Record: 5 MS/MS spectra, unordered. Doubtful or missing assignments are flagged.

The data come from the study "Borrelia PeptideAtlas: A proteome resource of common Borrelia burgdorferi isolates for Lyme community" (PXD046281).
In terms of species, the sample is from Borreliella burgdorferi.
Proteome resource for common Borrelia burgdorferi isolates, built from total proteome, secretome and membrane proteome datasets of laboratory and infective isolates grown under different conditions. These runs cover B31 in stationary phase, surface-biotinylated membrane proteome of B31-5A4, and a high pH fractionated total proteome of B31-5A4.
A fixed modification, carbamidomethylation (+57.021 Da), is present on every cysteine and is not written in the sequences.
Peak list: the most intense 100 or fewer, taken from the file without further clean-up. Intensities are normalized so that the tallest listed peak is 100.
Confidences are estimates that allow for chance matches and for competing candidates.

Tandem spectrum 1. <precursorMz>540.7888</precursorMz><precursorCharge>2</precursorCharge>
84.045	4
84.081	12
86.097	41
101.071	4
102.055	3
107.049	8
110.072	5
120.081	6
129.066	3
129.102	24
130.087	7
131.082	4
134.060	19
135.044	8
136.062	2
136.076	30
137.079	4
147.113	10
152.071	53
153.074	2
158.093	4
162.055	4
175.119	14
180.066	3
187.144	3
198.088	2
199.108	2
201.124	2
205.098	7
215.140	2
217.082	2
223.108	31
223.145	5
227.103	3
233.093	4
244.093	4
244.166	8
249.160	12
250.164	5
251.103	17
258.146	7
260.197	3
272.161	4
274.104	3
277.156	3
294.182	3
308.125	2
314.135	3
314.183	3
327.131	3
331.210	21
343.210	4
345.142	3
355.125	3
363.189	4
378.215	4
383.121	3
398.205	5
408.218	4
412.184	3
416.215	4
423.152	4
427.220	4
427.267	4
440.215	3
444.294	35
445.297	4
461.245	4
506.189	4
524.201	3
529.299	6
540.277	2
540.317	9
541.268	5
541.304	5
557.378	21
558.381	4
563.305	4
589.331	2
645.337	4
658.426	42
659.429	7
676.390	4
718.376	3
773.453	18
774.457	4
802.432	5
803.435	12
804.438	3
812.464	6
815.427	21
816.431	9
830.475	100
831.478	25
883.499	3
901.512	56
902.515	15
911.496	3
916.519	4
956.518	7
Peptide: no peptide assigned

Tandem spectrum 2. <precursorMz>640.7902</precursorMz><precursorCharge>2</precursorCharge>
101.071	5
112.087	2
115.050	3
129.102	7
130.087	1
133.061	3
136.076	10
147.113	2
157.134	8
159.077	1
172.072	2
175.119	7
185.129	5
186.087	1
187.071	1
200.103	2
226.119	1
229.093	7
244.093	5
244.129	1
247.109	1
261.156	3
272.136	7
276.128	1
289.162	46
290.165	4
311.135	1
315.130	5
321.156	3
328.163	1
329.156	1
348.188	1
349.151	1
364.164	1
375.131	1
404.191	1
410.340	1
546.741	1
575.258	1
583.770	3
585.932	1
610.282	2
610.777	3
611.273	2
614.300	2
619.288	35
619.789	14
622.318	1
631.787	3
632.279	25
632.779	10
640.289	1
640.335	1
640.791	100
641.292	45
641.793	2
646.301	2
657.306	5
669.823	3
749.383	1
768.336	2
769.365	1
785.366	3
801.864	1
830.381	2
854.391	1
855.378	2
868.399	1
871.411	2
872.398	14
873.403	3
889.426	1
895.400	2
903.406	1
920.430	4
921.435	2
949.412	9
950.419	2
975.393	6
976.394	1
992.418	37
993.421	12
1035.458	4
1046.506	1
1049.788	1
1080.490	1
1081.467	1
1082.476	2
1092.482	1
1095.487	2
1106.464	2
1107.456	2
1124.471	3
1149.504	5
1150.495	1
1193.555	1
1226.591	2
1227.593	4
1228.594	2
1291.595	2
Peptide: no reliable match

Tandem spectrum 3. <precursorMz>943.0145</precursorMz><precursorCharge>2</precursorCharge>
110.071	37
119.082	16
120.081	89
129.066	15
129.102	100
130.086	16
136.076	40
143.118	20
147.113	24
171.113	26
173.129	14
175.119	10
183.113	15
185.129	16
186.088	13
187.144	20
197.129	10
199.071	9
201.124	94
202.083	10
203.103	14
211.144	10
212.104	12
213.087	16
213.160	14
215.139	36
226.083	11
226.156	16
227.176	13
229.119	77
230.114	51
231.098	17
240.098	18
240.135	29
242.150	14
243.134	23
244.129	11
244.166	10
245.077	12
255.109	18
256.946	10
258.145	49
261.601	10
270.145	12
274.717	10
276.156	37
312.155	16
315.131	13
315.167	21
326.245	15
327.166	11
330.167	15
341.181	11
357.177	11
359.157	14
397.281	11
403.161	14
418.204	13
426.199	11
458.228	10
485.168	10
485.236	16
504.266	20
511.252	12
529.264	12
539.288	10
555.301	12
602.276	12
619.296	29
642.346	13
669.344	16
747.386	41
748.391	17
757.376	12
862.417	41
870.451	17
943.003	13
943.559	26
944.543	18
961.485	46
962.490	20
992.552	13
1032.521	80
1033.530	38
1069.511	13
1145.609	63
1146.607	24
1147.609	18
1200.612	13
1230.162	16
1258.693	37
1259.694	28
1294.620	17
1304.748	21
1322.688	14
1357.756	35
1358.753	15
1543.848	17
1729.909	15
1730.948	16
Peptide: not identified

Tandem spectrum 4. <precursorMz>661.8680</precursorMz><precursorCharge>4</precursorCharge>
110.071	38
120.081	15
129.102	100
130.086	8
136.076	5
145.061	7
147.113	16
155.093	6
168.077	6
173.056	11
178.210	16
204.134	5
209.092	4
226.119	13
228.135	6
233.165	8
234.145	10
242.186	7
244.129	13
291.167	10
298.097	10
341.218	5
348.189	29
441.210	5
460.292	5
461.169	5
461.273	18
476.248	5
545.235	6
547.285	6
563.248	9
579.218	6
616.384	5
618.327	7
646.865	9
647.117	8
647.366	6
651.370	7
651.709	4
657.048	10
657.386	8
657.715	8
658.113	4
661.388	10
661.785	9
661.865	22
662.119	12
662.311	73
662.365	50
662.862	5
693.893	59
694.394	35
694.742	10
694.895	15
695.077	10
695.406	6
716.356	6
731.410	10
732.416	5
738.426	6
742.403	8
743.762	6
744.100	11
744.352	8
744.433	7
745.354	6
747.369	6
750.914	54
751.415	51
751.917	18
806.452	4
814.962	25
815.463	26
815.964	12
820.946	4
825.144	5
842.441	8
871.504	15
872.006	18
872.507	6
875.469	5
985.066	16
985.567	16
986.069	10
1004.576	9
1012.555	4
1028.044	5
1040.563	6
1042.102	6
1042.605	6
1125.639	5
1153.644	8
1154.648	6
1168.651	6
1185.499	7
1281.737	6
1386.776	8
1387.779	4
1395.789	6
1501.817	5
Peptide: [Acetyl]-EDKFLGGILKNPERPFVSIIGGSK picked at isotope +1
Chance of being right: 99%
Next best: nothing close
Elemental formula: C121H195N31O35 | Theoretical neutral mass: 2642.4432 Da | Residues whose order the peaks leave open: E1-K3, G6-I8, P12-R14, P15-I19
What each peak is: 147.11 = y1, 234.15 = y2, 291.17 = y3, 348.19 = y4, 461.27 = y5, 1004.58 = y10, 1386.78 = y13, 693.89 = y13²⁺, 750.91 = y14²⁺, 814.96 = y15²⁺, 871.50 = y16²⁺, 985.07 = y19²⁺, 657.05 = y19³⁺, 694.74 = y20³⁺, 743.76 = y21³⁺, 129.10 = y1-H2O, 130.09 = y1-NH3, 806.45 = y15-NH3²⁺, 1125.64 = b10-H2O, 228.14 = LGG internal, 341.22 = LGGI internal, 120.08 = immonium F, 657.39 = y19³⁺ iso1, 657.72 = y19³⁺ iso2, 694.39 = y13²⁺ iso1, 694.90 = y13²⁺ iso2, 695.08 = y20³⁺ iso1, 695.41 = y20³⁺ iso2, 744.10 = y21³⁺ iso1, 744.43 = y21³⁺ iso2, 751.42 = y14²⁺ iso1, 751.92 = y14²⁺ iso2, 815.46 = y15²⁺ iso1, 815.96 = y15²⁺ iso2, 872.01 = y16²⁺ iso1, 872.51 = y16²⁺ iso2, 985.57 = y19²⁺ iso1, 986.07 = y19²⁺ iso2, 1387.78 = y13 iso1

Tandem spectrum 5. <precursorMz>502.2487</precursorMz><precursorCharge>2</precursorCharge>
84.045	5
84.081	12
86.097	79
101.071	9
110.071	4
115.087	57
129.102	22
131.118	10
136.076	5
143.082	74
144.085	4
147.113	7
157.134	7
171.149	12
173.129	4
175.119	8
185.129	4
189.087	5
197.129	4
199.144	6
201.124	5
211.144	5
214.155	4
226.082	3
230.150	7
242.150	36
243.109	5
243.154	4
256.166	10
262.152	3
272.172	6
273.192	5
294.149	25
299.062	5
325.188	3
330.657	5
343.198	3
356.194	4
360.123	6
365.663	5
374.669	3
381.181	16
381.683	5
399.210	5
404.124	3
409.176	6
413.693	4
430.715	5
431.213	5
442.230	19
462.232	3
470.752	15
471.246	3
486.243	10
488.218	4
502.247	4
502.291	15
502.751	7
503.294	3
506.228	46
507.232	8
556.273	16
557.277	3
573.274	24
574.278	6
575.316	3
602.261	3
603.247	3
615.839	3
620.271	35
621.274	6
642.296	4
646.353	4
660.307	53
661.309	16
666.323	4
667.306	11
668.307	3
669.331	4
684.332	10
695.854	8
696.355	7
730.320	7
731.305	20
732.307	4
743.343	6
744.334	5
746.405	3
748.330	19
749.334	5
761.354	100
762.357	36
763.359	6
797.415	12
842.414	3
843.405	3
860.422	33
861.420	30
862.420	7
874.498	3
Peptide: AALQNPDM[Oxidation]K
Chance of being right: 99%
Next best: nothing close
Elemental formula: C41H70N12O15S | Theoretical neutral mass: 1002.4804 Da | Residues whose order the peaks leave open: none
What each peak is: 147.11 = y1, 294.15 = y2, 409.18 = y3, 506.23 = y4, 620.27 = y5, 748.33 = y6, 374.67 = y6²⁺, 431.21 = y7²⁺, 143.08 = b2, 256.17 = b3, 129.10 = y1-H2O, 230.15 = y2-CH4SO, 442.23 = y4-CH4SO, 488.22 = y4-H2O, 556.27 = y5-CH4SO, 602.26 = y5-H2O, 603.25 = y5-NH3, 684.33 = y6-CH4SO, 730.32 = y6-H2O, 731.31 = y6-NH3, 365.66 = y6-H2O²⁺, 797.42 = y7-CH4SO, 843.41 = y7-H2O, 399.21 = y7-CH4SO²⁺, 115.09 = a2, 502.25 = precursor²⁺, 356.19 = LQN internal, 360.12 = PDM[Oxidation] internal, 84.05 = immonium Q-NH3, 84.08 = immonium K-NH3, 86.10 = immonium L/I, 101.07 = immonium Q, 144.09 = b2 iso1, 507.23 = y4 iso1, 557.28 = y5-CH4SO iso1, 621.27 = y5 iso1, 732.31 = y6-NH3 iso1, 749.33 = y6 iso1